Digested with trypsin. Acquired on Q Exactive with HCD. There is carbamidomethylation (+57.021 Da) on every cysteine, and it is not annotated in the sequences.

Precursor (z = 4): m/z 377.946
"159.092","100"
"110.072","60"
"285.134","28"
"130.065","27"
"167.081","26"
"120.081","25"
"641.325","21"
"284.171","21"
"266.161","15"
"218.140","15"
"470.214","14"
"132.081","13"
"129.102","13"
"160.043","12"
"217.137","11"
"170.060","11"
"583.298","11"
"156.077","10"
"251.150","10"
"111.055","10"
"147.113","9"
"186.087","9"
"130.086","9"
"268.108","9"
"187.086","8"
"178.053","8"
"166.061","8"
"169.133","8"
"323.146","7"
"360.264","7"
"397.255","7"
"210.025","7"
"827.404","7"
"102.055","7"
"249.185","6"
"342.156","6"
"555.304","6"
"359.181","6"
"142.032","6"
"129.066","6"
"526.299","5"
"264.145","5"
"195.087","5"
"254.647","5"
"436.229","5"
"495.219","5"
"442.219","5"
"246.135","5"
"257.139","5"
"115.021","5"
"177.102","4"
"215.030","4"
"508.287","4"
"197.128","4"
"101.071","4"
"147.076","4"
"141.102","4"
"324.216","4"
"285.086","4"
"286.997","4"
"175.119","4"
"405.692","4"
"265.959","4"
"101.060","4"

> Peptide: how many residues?
12 amino acid residues.

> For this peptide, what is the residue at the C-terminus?
It is lysine (K).

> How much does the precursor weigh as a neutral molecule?
Result 1507.755 Da; calc: (m/z − 1.00728) × 4.

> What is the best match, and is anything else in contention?
  VFHGQLWDELHK (prob. 0.99)

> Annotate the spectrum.
Q immonium 101.071, E immonium 102.055, H immonium 110.072, F immonium 120.081, y1-H2O 129.102, y1-NH3 130.086, y1 147.113, W immonium 159.092, y4-H2O++ 254.647, y2-H2O 266.161, y2 284.171, HGQ internal 323.146, FHG internal 342.156, y3 397.255, y6-NH3++ 405.692, HGQL internal 436.229, FHGQ internal 470.214, DELH internal 495.219, y4-H2O 508.287, y4 526.299, y5 641.325, y6 827.404

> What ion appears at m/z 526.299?
Peak m/z 526.299 -> y4: the last 4 residues (ELHK), charge 1+.

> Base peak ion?
The m/z 159.092 peak is W immonium, meaning the immonium ion of tryptophan.